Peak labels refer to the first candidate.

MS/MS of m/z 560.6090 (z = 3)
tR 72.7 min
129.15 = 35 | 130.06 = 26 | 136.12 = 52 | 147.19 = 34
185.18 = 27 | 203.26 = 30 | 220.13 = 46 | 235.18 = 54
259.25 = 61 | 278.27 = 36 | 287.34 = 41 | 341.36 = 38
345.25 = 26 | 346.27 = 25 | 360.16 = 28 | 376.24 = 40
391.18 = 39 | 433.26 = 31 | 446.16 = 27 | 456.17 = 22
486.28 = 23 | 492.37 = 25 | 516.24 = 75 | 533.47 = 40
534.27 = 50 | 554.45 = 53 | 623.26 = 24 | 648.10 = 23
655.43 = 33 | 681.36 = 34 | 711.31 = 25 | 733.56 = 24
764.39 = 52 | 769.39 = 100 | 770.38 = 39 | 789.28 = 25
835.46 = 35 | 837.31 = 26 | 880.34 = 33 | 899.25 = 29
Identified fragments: [(129.15, "y_1-H2O"), (136.12, "Imm-Y"), (147.19, "y_1"), (235.18, "a_2"), (278.27, "y_2"), (341.36, "b_6²⁺"), (376.24, "b_3"), (391.18, "y_3"), (456.17, "b_8²⁺"), (534.27, "b_5"), (554.45, "y_4"), (655.43, "y_5"), (681.36, "b_6"), (769.39, "y_6"), (770.38, "y_6+i")]
Candidate: (+26.02)-VHLSAM(+15.99)TENTYLMK
Conf.: 0.85
Next best: something unlisted [0.15]
Precursor error: -0.4 ppm
From protein: Vitellogenin 5 precursor (vtg5, A0A8M1N6R0)
Position in protein: 58-71
Taxon: Danio rerio
Measured neutral mass: 1678.805 Da
Order not fixed by the main ion series: V1-L3, S4-A5, T7-E8

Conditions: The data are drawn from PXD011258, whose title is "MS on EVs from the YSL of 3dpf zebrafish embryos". Sample: Danio rerio. Embryos dissociated with collagenase I; exosomes isolated from supernatant by ultracentrifugation; GFP-trap enrichment; nanoLC C18 100 min gradient on Orbitrap Fusion, HCD with ion trap MS2. Sample details: material: extracellular vesicles. Proteins were cut into peptides with trypsin. Note that the data were acquired on LTQ Orbitrap with HCD fragmentation. Expect fragment mass errors of up to 0.5 m/z.